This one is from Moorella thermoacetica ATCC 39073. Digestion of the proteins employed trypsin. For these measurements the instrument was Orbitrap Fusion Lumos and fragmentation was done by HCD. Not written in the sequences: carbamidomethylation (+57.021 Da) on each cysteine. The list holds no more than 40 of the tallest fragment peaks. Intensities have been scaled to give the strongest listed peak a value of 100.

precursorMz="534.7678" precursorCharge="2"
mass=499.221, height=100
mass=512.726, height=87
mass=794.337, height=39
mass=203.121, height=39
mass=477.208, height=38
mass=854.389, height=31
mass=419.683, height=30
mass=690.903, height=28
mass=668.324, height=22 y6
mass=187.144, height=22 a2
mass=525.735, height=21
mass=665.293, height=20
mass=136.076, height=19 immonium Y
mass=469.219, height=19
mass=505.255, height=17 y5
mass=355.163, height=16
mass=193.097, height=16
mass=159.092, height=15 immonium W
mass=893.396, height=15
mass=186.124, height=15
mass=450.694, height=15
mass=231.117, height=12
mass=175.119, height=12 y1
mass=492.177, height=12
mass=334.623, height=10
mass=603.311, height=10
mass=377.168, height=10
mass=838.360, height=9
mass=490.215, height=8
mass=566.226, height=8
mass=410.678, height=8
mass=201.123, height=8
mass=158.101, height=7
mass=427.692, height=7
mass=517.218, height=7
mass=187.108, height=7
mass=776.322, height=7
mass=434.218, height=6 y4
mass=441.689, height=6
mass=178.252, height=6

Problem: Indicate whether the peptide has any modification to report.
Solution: No, nothing to report.

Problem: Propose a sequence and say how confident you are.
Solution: TLWYAGMAR (confidence 99%)

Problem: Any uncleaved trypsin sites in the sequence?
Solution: Zero missed sites.

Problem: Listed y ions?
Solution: y1, y4, y5 and y6.

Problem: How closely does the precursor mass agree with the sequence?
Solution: Theoretical m/z = 534.7684, thus error = -1.1 ppm.

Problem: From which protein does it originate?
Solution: Uncharacterized protein (MOOR_16160, A0A1J5JYR3, Neomoorella thermoacetica), residues 77 to 85.